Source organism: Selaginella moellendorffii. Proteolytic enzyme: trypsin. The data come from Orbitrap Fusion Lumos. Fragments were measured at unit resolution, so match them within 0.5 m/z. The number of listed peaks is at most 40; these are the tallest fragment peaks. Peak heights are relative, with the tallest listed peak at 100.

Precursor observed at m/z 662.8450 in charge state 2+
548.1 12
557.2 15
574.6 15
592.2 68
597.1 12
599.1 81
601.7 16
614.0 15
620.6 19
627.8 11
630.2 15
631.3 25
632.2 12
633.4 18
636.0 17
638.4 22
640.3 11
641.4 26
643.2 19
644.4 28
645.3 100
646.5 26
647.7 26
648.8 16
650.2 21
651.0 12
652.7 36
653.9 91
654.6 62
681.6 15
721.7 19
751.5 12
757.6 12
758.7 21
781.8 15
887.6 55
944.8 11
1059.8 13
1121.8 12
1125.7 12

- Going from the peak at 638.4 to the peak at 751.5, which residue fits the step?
  gap=113.1; residue=leucine or isoleucine (L/I); residue mass=113.1

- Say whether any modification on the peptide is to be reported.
  None.

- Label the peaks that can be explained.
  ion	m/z
precursor-18^2+	653.9
y12^2+	599.1
b7	638.4
y8	758.7
b8	751.5

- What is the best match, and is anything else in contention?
  1. AGHDDAAIVTGIGK	0.99